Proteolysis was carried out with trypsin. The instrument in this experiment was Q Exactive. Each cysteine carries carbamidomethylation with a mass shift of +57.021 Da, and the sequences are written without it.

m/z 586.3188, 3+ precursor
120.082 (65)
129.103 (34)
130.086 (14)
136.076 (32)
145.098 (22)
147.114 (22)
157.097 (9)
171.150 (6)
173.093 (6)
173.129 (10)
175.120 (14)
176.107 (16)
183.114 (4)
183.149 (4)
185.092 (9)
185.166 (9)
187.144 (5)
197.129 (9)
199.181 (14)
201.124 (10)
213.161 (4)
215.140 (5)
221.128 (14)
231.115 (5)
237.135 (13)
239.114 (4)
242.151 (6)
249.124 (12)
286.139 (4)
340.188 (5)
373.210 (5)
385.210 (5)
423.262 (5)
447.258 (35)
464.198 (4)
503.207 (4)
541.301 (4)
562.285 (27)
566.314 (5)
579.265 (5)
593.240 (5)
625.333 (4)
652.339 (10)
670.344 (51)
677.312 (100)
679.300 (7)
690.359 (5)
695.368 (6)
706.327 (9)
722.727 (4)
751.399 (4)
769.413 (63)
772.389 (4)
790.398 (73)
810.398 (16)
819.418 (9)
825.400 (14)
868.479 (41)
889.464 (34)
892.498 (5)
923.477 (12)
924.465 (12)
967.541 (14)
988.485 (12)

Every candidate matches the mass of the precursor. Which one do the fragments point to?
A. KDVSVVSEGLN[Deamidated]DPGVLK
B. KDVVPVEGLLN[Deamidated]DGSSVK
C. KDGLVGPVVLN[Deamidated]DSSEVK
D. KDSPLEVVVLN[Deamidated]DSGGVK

Choice D (KDSPLEVVVLN[Deamidated]DSGGVK). b and y ions matched: 1 for A, 1 for B, 1 for C and 12 for D.

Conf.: high, 99%
Labelled peaks: 677.312 is y7, 790.398 is y8, 769.413 is b7, 670.344 is b6, 868.479 is b8, 447.258 is y5, 889.464 is y9, 129.103 is y1-H2O, 562.285 is y6, 147.114 is y1, 130.086 is y1-NH3, 967.541 is b9, 652.339 is b6-H2O, 185.092 is internal-SP, 157.097 is internal-GV, 185.166 is internal-VL-CO, 690.359 is b13-H2O++, 385.210 is b7++, 340.188 is internal-PLE, 751.399 is b7-H2O, 772.389 is y8-H2O, 541.301 is b5, 213.161 is internal-VL